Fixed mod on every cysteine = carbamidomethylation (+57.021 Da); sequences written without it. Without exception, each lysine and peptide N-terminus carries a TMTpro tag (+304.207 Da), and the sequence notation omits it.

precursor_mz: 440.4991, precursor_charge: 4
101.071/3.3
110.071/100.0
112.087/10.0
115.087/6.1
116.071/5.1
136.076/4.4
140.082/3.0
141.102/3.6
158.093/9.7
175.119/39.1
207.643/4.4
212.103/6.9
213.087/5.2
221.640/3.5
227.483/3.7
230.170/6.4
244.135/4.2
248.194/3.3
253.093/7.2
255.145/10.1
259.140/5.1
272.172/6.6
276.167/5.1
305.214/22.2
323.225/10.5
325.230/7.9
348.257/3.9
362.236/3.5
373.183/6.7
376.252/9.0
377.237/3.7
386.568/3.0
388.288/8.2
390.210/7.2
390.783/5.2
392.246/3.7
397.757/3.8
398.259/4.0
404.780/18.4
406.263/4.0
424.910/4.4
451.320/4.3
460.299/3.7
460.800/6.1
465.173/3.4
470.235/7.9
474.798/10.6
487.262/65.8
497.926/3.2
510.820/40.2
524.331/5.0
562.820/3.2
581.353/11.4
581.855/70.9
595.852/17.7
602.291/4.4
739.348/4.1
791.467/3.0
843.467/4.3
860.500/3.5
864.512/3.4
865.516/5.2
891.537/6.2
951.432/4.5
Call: AKPDHDPNTR (99%)
PTMs: only the fixed ones
Theoretical neutral mass: 1757.9670 Da
Bonds covered: 8 of 9
Measured neutral mass: 1757.967 Da
Order not shown by the fragments: P3-D4
Peak labels: immonium H (110.07); immonium R-NH3 (112.09); y1-NH3 (158.09); y1 (175.12); int. PN (212.10); int. PD (213.09); y4 2+ (244.14); int. DH (253.09); y2-NH3 (259.14); y2 (276.17); intact tag (305.21); a1 (348.26); y3-NH3 (373.18); b1 (376.25); b5 3+ (386.57); y3 (390.21); b2 2+ (404.78); b6 3+ (424.91); int. PDHD (465.17); y4-NH3 (470.24); y4 (487.26); b4 2+ (510.82); y5 (602.29); y6 (739.35); y8 (951.43)

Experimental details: The sample material stems from Mus musculus. Conditions of this sample: material: hematopoietic progenitor cells; extract: total proteome; mixed genotypes: Csnk1a1 wild type, heterozygous floxed, haploinsufficient, E98V mutant; fraction: 28. Enzyme: trypsin. Instrument: Orbitrap Exploris 480; fragmentation: HCD.